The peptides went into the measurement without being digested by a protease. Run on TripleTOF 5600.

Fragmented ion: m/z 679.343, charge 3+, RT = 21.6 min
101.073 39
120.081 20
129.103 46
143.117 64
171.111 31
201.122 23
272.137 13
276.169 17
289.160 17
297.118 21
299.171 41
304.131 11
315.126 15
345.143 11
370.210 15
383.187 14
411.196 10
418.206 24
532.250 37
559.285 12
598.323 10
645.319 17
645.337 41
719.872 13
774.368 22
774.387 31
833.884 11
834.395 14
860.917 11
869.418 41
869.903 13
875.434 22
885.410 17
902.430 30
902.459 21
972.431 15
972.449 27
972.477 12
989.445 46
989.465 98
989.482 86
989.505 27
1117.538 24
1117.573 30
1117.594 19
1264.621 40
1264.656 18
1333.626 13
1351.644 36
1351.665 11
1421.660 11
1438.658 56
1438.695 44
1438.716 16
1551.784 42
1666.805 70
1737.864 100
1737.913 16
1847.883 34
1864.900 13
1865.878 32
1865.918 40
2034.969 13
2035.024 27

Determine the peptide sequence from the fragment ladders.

The 3+ precursor at m/z 679.343 corresponds to a neutral mass of 2035.007 Da.

y ladder, read from the C-terminal end, beginning with water plus a proton (19.018):
y2 289.160: +270.142 = a gap, perhaps N + R
y3 418.206: +129.046 = E
y4 532.250: +114.044 = N
y5 645.337: +113.087 = L/I
y6 774.368: +129.031 = E
y7 902.430: +128.062 = Q
y8 989.465: +87.035 = S
y9 1117.573: +128.108 = K
y11 1351.665: +234.092 = a gap, perhaps A + Y, or F + S, or H + P
y12 1438.695: +87.030 = S
y13 1551.784: +113.089 = L/I
y14 1666.805: +115.021 = D
y16 1865.918: +199.113 = a gap, perhaps A + K, or A + Q
Gap between the last y ion and the whole peptide (MH+): 170.10 = a gap, perhaps A + V, or G + L/I

Beginning at a proton (1.007), read the b ions from the N-terminus:
b2 171.111: +170.104 = a gap, perhaps A + V, or G + L/I
b3 299.171: +128.060 = Q
b4 370.210: +71.039 = A
b6 598.323: +228.113 = a gap, perhaps D + L/I, or E + V, or M + P

Together the steps give (170.104 Da)QADLS(234.092 Da)KSQELNE(270.142 Da), with each open stretch written as its mass. L stands for leucine or isoleucine, which have the same mass.

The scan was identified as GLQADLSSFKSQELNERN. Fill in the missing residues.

- GL: calculated 170.106, observed 170.104
- SF: calculated 234.100, observed 234.092
- RN: calculated 270.144, observed 270.142
Its calculated mass is 2034.997 Da, and the precursor gives 2035.007.

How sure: 99%
Fragment matches:
- 101.073: immonium Q
- 120.081: immonium F
- 143.117: a2
- 171.111: b2
- 201.122: int(LS)
- 272.137: y2-17
- 276.169: int(FK)
- 289.160: y2
- 299.171: b3
- 315.126: int(QAD)
- 345.143: int(SQE)
- 370.210: b4
- 418.206: y3
- 532.250: y4
- 559.285: y9^2
- 598.323: b6
- 645.337: y5
- 719.872: y12^2
- 774.368: y6
- 833.884: y14^2
- 834.395: y14^2+i
- 860.917: y15-17^2
- 869.418: y15^2
- 885.410: y7-17
- 902.430: y7
- 972.431: y8-17
- 989.465: y8
- 1117.538: b11-17
- 1117.573: y9
- 1264.621: y10
- 1333.626: y11-18
- 1351.665: y11
- 1421.660: y12-17
- 1438.695: y12
- 1551.784: y13
- 1666.805: y14
- 1737.864: y15
- 1847.883: y16-18
- 1865.918: y16